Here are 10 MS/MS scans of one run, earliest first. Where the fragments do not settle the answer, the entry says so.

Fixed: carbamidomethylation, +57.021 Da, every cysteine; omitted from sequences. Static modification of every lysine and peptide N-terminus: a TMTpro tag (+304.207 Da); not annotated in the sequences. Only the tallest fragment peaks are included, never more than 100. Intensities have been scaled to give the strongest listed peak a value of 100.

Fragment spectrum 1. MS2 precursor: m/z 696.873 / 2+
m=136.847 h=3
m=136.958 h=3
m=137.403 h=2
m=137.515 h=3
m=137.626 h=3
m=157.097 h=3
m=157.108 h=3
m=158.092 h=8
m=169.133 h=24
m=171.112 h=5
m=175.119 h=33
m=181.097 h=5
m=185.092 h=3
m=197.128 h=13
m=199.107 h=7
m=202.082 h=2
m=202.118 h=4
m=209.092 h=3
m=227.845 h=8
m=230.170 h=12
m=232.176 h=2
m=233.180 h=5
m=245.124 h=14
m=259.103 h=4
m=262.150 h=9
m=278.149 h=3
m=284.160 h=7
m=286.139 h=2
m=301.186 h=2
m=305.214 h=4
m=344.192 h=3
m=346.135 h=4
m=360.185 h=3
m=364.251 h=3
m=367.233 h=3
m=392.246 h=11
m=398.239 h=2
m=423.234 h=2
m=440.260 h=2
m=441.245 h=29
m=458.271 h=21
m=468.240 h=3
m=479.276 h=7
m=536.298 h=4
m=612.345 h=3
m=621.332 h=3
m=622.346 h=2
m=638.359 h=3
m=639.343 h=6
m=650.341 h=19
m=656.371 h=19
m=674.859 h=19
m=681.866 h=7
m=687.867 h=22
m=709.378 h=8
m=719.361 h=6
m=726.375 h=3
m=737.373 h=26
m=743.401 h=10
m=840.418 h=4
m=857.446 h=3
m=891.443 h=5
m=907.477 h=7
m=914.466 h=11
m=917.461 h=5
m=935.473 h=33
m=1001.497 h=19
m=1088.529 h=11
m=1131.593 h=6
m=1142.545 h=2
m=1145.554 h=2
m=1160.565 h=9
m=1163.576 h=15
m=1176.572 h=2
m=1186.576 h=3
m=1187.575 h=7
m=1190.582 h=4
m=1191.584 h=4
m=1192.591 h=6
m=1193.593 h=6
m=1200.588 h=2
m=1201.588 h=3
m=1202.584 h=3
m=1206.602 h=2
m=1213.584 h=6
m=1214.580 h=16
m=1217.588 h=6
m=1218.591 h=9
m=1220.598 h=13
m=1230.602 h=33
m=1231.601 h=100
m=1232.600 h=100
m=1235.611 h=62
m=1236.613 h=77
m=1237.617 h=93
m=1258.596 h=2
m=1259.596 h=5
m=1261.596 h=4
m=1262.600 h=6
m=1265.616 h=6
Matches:
  SSGNSPTPVSR, 99%
Share of listed intensity explained: 33%; Bond coverage: 8 of 10; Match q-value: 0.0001; Measured neutral mass: 1391.731 Da; Order not fixed by the main ion series: P6-T7, P8-V9
Fragment assignments: 175.119: y1 | 262.150: y2 | 458.271: y4 | 656.371: y6 | 743.401: y7 | 857.446: y8 | 914.466: y9 | 1001.497: y10 | 392.246: b1 | 479.276: b2 | 536.298: b3 | 650.341: b4 | 737.373: b5 | 935.473: b7 | 1131.593: b9 | 157.108: y1-H2O | 158.092: y1-NH3 | 245.124: y2-NH3 | 344.192: y3-NH3 | 440.260: y4-H2O | 441.245: y4-NH3 | 638.359: y6-H2O | 639.343: y6-NH3 | 726.375: y7-NH3 | 840.418: y8-NH3 | 719.361: b5-H2O | 917.461: b7-H2O | 1201.588: b10-NH3 | 364.251: a1 | 622.346: a4 | 709.378: a5 | 907.477: a7 | 687.867: parent-H2O++ | 259.103: SGN internal | 284.160: PVS internal | 286.139: SPT internal | 346.135: SGNS internal | 305.214: intact tag | 1202.584: b10-NH3 isotope

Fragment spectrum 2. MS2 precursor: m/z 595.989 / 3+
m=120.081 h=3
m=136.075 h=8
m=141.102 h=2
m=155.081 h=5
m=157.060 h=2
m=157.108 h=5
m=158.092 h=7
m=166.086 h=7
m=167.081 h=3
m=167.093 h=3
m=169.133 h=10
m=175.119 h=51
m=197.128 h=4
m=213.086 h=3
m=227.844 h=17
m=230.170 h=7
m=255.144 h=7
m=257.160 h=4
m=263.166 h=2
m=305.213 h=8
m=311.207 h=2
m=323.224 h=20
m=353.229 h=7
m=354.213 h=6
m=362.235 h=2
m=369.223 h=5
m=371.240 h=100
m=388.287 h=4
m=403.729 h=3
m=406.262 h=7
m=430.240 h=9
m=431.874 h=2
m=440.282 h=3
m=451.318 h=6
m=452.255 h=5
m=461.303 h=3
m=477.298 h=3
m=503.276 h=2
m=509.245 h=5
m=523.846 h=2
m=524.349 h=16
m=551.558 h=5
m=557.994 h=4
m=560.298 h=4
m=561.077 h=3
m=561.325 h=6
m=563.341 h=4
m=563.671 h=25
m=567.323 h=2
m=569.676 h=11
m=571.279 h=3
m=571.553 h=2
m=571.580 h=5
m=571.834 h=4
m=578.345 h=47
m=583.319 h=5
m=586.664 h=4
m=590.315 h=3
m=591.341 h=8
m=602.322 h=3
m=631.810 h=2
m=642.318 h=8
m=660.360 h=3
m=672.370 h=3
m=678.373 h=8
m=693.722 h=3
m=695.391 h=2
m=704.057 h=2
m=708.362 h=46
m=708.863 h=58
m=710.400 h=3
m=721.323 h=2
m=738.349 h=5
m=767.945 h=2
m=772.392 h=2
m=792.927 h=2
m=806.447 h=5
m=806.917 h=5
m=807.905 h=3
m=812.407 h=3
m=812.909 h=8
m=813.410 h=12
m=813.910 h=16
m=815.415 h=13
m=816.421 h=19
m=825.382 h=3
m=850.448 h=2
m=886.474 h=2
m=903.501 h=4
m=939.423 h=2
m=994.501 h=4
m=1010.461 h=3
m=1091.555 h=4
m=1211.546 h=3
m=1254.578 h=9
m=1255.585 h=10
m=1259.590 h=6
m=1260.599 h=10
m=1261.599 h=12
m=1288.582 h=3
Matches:
  TANSPGSGARPDPVR, 99%
Share of listed intensity explained: 43%; Bond coverage: 7 of 14; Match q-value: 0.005; Measured neutral mass: 1784.945 Da; Order not fixed by the main ion series: P5-R10, P11-D12, P13-V14
Fragment assignments: 175.119: y1 | 371.240: y3 | 583.319: y5 | 406.262: b1 | 477.298: b2 | 591.341: b3 | 678.373: b4 | 602.322: b10++ | 708.362: b12++ | 157.108: y1-H2O | 158.092: y1-NH3 | 257.160: y2-NH3 | 353.229: y3-H2O | 354.213: y3-NH3 | 850.448: y8-NH3 | 994.501: y10-NH3 | 1091.555: y11-NH3 | 660.360: b4-H2O | 815.415: b6-NH3 | 563.341: a3 | 590.315: parent-NH3+++ | 305.213: intact tag | 708.863: b12++ isotope

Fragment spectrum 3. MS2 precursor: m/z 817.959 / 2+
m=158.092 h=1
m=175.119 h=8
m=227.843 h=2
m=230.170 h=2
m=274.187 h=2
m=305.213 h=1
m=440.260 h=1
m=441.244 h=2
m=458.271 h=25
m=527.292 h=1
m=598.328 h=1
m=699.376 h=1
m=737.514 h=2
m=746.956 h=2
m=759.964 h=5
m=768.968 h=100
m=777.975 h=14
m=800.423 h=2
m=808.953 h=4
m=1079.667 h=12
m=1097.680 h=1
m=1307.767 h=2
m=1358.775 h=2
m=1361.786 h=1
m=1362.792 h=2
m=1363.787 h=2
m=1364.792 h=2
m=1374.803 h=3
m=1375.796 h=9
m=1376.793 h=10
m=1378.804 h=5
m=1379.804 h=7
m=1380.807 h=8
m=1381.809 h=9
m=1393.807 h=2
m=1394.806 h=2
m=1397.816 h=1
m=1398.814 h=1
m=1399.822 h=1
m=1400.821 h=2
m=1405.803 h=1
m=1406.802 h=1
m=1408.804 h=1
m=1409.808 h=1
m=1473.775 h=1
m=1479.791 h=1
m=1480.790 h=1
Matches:
  KTTAS(+79.97)PSVR, 98%
Share of listed intensity explained: 61%; Bond coverage: 4 of 8; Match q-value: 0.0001; Measured neutral mass: 1633.903 Da; Order not fixed by the main ion series: T2-S5, P6-S7
Fragment assignments: 175.119: y1 | 274.187: y2 | 458.271: y4 | 737.514: b1 | 158.092: y1-NH3 | 440.260: y4-H2O | 441.244: y4-NH3 | 527.292: y5-H3PO4 | 598.328: y6-H3PO4 | 699.376: y7-H3PO4 | 800.423: y8-H3PO4 | 1079.667: b5-H3PO4 | 768.968: parent-H3PO4++ | 808.953: parent-H2O++ | 305.213: intact tag

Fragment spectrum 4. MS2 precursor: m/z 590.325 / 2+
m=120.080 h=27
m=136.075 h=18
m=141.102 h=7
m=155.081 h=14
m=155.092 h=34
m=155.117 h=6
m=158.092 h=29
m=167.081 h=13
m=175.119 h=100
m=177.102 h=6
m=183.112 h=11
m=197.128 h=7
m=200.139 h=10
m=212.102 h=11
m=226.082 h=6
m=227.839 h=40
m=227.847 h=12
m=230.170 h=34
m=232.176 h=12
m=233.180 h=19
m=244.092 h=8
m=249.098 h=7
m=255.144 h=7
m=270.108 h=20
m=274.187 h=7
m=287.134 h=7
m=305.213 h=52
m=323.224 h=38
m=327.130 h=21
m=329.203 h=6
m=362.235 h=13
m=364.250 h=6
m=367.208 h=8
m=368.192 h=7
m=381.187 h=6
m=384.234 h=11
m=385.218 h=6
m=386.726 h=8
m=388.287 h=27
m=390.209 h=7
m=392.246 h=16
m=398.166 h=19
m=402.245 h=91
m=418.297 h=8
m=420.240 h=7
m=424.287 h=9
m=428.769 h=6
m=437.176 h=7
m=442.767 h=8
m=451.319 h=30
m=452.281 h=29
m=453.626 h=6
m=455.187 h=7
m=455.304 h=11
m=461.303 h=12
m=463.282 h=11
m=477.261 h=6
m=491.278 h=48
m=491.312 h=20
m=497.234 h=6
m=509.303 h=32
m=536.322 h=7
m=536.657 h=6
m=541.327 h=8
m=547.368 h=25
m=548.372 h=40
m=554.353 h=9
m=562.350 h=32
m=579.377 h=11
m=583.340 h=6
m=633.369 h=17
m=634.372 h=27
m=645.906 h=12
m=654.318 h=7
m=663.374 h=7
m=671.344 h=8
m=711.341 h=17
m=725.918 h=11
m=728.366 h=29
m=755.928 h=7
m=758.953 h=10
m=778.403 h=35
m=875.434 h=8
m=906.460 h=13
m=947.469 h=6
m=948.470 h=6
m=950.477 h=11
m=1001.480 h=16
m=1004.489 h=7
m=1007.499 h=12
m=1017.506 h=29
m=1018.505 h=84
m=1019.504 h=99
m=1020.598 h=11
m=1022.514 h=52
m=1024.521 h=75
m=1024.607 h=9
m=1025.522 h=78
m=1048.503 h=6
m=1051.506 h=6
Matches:
  FGPGDQVR, 99%
Share of listed intensity explained: 30%; Bond coverage: 6 of 7; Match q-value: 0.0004; Measured neutral mass: 1178.635 Da; Order not fixed by the main ion series: P3-G4
Fragment assignments: 175.119: y1 | 274.187: y2 | 402.245: y3 | 671.344: y6 | 728.366: y7 | 452.281: b1 | 509.303: b2 | 663.374: b4 | 778.403: b5 | 906.460: b6 | 158.092: y1-NH3 | 384.234: y3-H2O | 385.218: y3-NH3 | 654.318: y6-NH3 | 711.341: y7-NH3 | 424.287: a1 | 212.102: GPG internal | 270.108: PGD internal | 327.130: GPGD internal | 398.166: PGDQ internal | 497.234: PGDQV internal | 120.080: imm. F | 305.213: intact tag

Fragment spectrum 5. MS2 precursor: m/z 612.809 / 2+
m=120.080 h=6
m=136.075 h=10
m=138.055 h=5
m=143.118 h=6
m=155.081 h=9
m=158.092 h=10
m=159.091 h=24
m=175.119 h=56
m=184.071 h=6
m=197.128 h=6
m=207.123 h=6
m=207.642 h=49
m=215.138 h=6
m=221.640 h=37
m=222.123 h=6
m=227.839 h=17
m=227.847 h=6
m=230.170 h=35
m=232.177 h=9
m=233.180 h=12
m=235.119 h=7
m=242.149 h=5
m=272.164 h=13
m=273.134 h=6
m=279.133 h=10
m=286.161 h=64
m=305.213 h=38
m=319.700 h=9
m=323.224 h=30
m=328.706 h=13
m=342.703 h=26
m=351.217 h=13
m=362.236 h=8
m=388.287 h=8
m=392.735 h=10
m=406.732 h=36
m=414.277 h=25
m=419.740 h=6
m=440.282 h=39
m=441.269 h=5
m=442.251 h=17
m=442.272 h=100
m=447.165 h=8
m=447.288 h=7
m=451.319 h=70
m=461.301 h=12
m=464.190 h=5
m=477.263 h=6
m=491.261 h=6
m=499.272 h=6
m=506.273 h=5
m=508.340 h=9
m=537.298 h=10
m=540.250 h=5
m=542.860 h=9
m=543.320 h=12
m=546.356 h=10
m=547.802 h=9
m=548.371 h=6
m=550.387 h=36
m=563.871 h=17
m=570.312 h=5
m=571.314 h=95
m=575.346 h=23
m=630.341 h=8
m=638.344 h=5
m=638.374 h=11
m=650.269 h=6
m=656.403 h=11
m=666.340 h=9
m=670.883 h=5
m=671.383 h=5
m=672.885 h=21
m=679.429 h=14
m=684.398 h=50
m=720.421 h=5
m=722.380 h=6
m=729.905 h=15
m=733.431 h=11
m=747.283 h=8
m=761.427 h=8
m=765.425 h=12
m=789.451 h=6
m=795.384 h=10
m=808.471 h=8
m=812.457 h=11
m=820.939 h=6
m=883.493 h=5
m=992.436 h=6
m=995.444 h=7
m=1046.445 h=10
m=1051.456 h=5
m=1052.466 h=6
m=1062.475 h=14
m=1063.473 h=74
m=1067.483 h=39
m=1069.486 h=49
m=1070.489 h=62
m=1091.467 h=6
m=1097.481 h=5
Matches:
  GVNWCER, 90%
Share of listed intensity explained: 13%; Bond coverage: 5 of 6; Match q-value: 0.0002; Measured neutral mass: 1223.603 Da; Order not fixed by the main ion series: C5-E6
Fragment assignments: 175.119: y1 | 464.190: y3 | 650.269: y4 | 362.236: b1 | 461.301: b2 | 575.346: b3 | 761.427: b4 | 158.092: y1-NH3 | 447.165: y3-NH3 | 747.283: y5-NH3 | 733.431: a4 | 159.091: imm. W | 305.213: intact tag

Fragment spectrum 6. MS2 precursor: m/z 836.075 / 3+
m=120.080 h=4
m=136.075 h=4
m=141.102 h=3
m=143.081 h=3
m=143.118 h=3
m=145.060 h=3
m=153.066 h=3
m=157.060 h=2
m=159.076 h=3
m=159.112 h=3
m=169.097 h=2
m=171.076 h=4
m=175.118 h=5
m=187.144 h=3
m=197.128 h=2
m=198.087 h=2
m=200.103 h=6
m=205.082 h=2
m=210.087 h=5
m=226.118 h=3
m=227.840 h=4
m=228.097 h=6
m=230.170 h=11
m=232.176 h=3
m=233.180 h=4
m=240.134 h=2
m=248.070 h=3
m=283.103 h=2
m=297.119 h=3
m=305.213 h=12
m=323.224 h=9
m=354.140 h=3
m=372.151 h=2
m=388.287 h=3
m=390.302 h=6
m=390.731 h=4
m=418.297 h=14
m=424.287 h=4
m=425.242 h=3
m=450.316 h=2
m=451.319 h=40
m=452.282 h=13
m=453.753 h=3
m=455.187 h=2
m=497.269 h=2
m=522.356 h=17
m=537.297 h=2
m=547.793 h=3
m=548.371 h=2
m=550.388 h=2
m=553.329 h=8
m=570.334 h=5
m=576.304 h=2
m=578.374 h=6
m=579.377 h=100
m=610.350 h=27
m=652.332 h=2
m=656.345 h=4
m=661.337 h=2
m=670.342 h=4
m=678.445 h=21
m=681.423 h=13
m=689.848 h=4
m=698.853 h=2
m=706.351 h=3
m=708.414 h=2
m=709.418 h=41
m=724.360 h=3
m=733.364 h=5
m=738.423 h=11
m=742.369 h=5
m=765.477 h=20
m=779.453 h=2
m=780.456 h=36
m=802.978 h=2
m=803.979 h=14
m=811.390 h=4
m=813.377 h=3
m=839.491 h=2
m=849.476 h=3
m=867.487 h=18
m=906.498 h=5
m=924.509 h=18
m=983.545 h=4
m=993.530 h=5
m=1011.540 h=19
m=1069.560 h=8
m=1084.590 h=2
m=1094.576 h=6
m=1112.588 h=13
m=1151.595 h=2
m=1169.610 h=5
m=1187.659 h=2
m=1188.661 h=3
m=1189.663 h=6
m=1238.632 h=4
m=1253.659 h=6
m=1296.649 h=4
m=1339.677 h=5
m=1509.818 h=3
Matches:
  FTGVASGSTGS(+79.97)TGSCSVGAK, 75%
  FTGVASGSTGST(+79.97)GSCSVGAK, 15%
These differ only in where the modification sits.
Measured neutral mass: 2505.203 Da
Fragment assignments under the best match: 451.319: y1 | 522.356: y2 | 579.377: y3 | 678.445: y4 | 765.477: y5 | 1069.560: y8 | 452.282: b1 | 553.329: b2 | 610.350: b3 | 709.418: b4 | 780.456: b5 | 867.487: b6 | 924.509: b7 | 1011.540: b8 | 1112.588: b9 | 1169.610: b10 | 1296.649: y11-H3PO4 | 849.476: b6-H2O | 906.498: b7-H2O | 993.530: b8-H2O | 1094.576: b9-H2O | 1151.595: b10-H2O | 1238.632: b11-H3PO4 | 1339.677: b12-H3PO4 | 424.287: a1 | 681.423: a4 | 839.491: a6 | 983.545: a8 | 1084.590: a9 | 145.060: SG internal | 159.076: TG internal | 248.070: SC internal | 120.080: imm. F | 305.213: intact tag

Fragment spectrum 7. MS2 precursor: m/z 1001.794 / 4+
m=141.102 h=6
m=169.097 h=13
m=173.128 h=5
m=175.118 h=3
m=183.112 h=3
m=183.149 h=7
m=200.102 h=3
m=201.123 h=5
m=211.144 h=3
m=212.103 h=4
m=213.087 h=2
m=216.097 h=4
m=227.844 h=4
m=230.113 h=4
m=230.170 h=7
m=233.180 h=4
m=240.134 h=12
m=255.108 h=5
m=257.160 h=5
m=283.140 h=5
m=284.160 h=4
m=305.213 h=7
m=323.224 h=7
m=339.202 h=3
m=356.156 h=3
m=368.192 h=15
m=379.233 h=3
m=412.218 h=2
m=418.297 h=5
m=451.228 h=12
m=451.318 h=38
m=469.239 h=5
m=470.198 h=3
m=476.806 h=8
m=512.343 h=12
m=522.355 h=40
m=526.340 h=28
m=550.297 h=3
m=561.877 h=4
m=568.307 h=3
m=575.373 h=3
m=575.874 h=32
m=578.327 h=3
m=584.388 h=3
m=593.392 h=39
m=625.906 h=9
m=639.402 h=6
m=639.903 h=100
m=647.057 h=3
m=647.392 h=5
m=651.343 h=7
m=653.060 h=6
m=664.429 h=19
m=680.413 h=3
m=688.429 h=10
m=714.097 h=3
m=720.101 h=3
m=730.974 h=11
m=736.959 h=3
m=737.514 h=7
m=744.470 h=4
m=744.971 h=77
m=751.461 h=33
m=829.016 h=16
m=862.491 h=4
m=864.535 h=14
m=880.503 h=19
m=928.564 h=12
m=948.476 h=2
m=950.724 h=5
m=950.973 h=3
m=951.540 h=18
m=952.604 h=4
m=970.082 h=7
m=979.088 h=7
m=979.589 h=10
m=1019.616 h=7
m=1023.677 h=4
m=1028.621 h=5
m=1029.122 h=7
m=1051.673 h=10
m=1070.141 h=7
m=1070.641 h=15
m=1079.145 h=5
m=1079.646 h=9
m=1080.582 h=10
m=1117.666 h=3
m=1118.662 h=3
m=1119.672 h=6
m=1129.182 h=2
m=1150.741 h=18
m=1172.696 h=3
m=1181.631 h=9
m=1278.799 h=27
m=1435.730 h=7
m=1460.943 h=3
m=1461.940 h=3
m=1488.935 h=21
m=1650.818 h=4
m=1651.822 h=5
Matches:
  KGTGVVQPLPAAQTVTVSQGS(+79.97)QTEAESAAAK, 65%
  KGTGVVQPLPAAQTVTVS(+79.97)QGSQTEAESAAAK, 10%
  KGTGVVQPLPAAQT(+79.97)VTVSQGSQTEAESAAAK, 10%
  KGTGVVQPLPAAQTVT(+79.97)VSQGSQTEAESAAAK, 5%
These differ only in where the modification sits.
Measured neutral mass: 4003.147 Da
Fragment assignments under the best match: 451.318: y1 | 522.355: y2 | 593.392: y3 | 664.429: y4 | 751.461: y5 | 880.503: y6 | 951.540: y7 | 1080.582: y8 | 1181.631: y9 | 737.514: b1 | 952.604: b4 | 476.806: b4++ | 1051.673: b5 | 526.340: b5++ | 1150.741: b6 | 575.874: b6++ | 1278.799: b7 | 639.903: b7++ | 688.429: b8++ | 1488.935: b9 | 744.971: b9++ | 829.016: b11++ | 864.535: b12++ | 928.564: b13++ | 979.088: b14++ | 1028.621: b15++ | 1079.145: b16++ | 862.491: y6-H2O | 1435.730: y12-H3PO4 | 1650.818: y14-H3PO4 | 970.082: b14-H2O++ | 1019.616: b15-H2O++ | 1070.141: b16-H2O++ | 1070.641: b16-NH3++ | 1119.672: b17-H2O++ | 1023.677: a5 | 1460.943: a9 | 141.102: PA-CO internal | 169.097: PA internal | 173.128: TV-CO internal | 183.112: TV-H2O internal | 183.149: PL-CO internal | 200.102: AQ internal | 201.123: TV internal | 211.144: PL internal | 212.103: QT-H2O internal | 216.097: SQ internal | 230.113: QT internal | 240.134: PAA internal | 339.202: QPL internal | 368.192: PAAQ internal | 379.233: PLPA internal | 469.239: PAAQT internal | 568.307: PAAQTV internal | 578.327: PLPAAQ internal | 305.213: intact tag | 979.589: b14++ isotope | 1029.122: b15++ isotope | 1079.646: b16++ isotope | 1461.940: a9 isotope | 1651.822: y14-H3PO4 isotope

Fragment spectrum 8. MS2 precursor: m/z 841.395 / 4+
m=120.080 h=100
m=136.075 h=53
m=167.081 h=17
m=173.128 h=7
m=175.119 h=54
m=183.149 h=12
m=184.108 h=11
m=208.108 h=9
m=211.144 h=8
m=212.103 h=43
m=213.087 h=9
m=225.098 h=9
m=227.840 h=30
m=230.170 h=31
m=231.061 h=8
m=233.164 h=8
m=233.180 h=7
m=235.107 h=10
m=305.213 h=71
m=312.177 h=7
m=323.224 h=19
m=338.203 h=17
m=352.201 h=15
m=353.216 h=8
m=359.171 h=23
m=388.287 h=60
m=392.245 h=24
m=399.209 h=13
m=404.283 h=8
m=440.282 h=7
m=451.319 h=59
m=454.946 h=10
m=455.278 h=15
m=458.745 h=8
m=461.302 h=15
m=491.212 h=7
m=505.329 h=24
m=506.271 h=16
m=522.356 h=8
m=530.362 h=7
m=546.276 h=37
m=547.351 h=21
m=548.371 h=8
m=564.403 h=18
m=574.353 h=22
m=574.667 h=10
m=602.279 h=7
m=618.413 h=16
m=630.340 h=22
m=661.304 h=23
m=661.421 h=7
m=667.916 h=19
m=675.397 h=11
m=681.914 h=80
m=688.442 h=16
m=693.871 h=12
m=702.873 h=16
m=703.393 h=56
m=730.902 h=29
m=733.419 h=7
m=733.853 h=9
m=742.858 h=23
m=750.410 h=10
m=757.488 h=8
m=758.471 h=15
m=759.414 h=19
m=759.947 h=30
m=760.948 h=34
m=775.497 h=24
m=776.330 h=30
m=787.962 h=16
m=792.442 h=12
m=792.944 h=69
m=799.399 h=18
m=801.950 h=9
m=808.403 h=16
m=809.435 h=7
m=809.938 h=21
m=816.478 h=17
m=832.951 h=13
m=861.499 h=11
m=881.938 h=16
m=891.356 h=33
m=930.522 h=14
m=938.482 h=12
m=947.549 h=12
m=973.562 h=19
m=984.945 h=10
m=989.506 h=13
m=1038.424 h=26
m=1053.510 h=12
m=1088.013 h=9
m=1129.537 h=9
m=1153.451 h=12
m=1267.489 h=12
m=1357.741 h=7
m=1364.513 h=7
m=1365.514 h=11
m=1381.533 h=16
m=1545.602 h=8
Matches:
  SLS(+79.97)EINKPNFYNNDFDDDFSHR, 99%
Share of listed intensity explained: 41%; Bond coverage: 14 of 21; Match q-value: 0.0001; Measured neutral mass: 3361.551 Da; Order not fixed by the main ion series: S3-K7, P8-Y11
Fragment assignments: 175.119: y1 | 312.177: y2 | 399.209: y3 | 546.276: y4 | 661.304: y5 | 776.330: y6 | 891.356: y7 | 1038.424: y8 | 1153.451: y9 | 1267.489: y10 | 1381.533: y11 | 392.245: b1 | 505.329: b2 | 730.902: b7++ | 1364.513: y11-NH3 | 574.353: b3-H3PO4 | 703.393: b4-H3PO4 | 816.478: b5-H3PO4 | 930.522: b6-H3PO4 | 681.914: b7-H3PO4++ | 359.171: PNF internal | 757.488: INKP internal | 120.080: imm. F | 136.075: imm. Y | 305.213: intact tag | 1365.514: y11-NH3 isotope

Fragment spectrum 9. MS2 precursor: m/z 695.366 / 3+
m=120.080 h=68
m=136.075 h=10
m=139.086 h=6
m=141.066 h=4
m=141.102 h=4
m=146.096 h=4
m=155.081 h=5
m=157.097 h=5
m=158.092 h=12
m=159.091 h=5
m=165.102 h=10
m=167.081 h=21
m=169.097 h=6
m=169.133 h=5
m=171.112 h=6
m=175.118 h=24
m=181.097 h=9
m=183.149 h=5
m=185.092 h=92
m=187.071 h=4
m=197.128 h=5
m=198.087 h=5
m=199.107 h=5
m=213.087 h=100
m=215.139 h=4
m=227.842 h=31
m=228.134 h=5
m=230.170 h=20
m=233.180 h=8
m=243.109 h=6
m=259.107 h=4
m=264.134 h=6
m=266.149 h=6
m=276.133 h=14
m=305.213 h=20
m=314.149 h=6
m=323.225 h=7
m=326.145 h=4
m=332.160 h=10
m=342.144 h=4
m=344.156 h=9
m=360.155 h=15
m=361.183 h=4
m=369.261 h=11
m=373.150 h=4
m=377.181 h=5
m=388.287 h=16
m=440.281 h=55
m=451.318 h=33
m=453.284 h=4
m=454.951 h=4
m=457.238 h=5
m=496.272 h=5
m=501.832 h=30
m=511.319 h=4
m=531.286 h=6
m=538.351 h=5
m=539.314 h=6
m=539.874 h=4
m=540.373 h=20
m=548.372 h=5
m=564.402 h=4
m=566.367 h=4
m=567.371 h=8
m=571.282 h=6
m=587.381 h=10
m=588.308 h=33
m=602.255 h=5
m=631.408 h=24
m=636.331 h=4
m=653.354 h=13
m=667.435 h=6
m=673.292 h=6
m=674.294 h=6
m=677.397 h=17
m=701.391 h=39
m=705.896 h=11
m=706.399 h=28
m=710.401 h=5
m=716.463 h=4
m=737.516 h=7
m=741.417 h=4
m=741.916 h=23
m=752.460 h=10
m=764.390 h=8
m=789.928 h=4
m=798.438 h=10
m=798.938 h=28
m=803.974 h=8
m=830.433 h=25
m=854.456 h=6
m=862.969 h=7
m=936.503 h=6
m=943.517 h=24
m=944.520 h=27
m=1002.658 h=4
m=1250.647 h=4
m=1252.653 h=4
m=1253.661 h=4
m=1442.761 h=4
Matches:
  KAFGLTS(+79.97)CAVEGR, 45%
  KAFGLT(+79.97)SCAVEGR, 35%
  another sequence or form, 20%
These differ only in where the modification sits.
Measured neutral mass: 2083.076 Da
Fragment assignments under the best match: 175.118: y1 | 361.183: y3 | 181.097: y3++ | 531.286: y5 | 266.149: y5++ | 674.294: y12++ | 737.516: b1 | 369.261: b1++ | 158.092: y1-NH3 | 344.156: y3-NH3 | 120.080: imm. F | 305.213: intact tag

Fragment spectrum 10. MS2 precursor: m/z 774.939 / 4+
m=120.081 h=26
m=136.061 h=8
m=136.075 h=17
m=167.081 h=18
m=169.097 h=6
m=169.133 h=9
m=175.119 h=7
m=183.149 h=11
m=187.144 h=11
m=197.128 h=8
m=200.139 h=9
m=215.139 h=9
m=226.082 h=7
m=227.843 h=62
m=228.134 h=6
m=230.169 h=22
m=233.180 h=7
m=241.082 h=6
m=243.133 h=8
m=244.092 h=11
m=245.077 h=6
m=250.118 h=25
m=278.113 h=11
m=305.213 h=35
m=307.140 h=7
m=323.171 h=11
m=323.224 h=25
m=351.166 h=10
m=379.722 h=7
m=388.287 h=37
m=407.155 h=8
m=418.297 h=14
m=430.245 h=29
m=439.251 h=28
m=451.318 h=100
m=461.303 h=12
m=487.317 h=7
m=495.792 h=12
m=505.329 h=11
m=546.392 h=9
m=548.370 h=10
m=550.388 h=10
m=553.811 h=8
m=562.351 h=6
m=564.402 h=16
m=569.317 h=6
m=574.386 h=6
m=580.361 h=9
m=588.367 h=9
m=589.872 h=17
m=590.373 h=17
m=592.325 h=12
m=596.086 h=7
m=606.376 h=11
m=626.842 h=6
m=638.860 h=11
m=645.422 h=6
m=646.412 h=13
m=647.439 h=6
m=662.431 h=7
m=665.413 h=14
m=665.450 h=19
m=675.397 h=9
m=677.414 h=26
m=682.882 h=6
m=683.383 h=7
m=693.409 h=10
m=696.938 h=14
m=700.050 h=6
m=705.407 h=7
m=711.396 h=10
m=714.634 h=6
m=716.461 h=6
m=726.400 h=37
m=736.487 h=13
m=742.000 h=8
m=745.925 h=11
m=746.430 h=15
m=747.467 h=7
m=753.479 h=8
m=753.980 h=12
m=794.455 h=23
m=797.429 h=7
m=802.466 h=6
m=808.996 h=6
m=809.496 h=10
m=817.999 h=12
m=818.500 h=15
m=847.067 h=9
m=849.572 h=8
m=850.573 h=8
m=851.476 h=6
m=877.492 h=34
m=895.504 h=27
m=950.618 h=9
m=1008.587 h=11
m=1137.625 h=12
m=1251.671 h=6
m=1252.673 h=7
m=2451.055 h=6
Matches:
  LSTSTTIENIEITIKS(+79.97)PEK, 99%
Share of listed intensity explained: 40%; Bond coverage: 15 of 18; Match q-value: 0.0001; Measured neutral mass: 3095.727 Da; Order not fixed by the main ion series: I10-E11, T13-I14, K15-S16
Fragment assignments: 451.318: y1 | 580.361: y2 | 677.414: y3 | 638.860: y5++ | 745.925: y7++ | 802.466: y8++ | 418.297: b1 | 505.329: b2 | 606.376: b3 | 693.409: b4 | 794.455: b5 | 895.504: b6 | 1008.587: b7 | 1137.625: b8 | 1251.671: b9 | 562.351: y2-H2O | 746.430: y4-H3PO4 | 589.872: y5-H3PO4++ | 646.412: y6-H3PO4++ | 696.938: y7-H3PO4++ | 753.479: y8-H3PO4++ | 817.999: y9-H3PO4++ | 487.317: b2-H2O | 588.367: b3-H2O | 675.397: b4-H2O | 877.492: b6-H2O | 665.413: a4 | 647.439: TIK internal | 305.213: intact tag | 590.373: y5-H3PO4++ isotope | 753.980: y8-H3PO4++ isotope | 818.500: y9-H3PO4++ isotope | 1252.673: b9 isotope

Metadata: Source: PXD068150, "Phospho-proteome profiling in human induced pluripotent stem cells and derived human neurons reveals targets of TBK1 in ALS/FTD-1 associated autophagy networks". The sample comes from Homo sapiens. The sample: method: TMTpro 18-plex, Orbitrap HCD MS2. Cleavage enzyme: trypsin. Fragmentation: HCD.